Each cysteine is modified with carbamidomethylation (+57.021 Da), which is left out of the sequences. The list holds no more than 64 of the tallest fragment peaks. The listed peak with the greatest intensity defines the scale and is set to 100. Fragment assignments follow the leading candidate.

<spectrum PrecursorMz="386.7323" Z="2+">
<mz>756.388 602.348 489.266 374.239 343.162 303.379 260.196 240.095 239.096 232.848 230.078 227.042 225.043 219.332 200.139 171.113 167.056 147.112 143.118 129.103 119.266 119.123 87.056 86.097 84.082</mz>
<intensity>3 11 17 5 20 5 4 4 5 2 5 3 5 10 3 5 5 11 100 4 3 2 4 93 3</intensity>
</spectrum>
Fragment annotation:
143.12,a2
86.10,imm L/I
343.16,internal IN(deam)N
489.27,y4
602.35,y5
147.11,y1
374.24,y3
230.08,internal N(deam)N
171.11,b2
260.20,y2
87.06,imm N
129.10,y1-H2O
84.08,imm K-NH3
Suggested sequence: GIIN(deam)NLK
Probability: 95%
Lower-ranked matches: none found
Mods: deamidation on N4

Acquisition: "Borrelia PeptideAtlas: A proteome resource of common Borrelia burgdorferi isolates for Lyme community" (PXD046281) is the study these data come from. Source organism: Borreliella burgdorferi. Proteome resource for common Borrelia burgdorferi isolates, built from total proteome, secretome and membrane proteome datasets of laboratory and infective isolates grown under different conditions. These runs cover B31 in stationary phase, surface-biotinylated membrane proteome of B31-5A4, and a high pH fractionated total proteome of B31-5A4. The sample: strain: B31-5A4; method: Q Exactive.